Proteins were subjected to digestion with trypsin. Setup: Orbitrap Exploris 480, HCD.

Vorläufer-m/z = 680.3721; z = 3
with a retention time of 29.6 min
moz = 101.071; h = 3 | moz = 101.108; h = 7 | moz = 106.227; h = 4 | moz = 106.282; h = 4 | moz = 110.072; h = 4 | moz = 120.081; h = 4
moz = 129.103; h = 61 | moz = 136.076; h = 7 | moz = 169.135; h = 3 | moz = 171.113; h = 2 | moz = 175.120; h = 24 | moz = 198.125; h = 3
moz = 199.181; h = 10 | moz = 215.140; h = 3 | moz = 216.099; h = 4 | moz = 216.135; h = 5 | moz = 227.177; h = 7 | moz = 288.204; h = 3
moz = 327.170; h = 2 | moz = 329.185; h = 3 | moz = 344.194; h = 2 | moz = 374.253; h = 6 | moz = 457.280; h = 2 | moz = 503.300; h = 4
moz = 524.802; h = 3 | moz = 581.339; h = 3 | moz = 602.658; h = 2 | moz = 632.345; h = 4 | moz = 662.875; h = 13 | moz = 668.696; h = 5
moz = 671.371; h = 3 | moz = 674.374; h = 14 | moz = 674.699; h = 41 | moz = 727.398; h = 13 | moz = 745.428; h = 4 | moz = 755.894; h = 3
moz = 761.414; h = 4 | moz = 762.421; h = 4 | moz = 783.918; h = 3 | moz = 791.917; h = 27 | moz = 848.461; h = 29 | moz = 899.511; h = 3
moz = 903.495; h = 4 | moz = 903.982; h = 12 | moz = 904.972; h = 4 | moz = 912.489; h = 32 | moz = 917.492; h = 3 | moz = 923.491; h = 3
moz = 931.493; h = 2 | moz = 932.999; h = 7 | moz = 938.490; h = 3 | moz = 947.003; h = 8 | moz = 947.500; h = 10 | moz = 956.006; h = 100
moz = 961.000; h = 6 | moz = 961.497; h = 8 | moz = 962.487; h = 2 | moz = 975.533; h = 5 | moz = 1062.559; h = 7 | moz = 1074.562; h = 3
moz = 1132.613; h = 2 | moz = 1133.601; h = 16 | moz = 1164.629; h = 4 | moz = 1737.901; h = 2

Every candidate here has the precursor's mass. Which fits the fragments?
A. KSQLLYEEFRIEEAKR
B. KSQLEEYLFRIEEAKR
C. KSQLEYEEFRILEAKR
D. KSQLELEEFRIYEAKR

Option B, KSQLEEYLFRIEEAKR. b and y ions with a match: 14 for A, 17 for B, 13 for C and 12 for D.

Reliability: high
Fragment assignments: 175.120 y1 +R, 374.253 y3 +AK, 503.300 y4 +E, 632.345 y5 +E, 745.428 y6 +I, 524.802 y8^2+ +FR, 581.339 y9^2+ +L, 662.875 y10^2+ +Y, 727.398 y11^2+ +E, 791.917 y12^2+ +E, 848.461 y13^2+ +L, 912.489 y14^2+ +Q, 956.006 y15^2+ +S, 216.135 b2 +KS, 344.194 b3 +Q, 457.280 b4 +L, 932.999 b15^2+, 903.982 y14-17^2+, 947.003 y15-18^2+, 947.500 y15-17^2+, 198.125 b2-18, 327.170 b3-17, 101.108 a1, 674.374 prec-18^3+, 674.699 prec-17^3+, 216.099 int(SQ), 329.185 int(SQL), 101.071 Q immonium, 120.081 F immonium, 136.076 Y immonium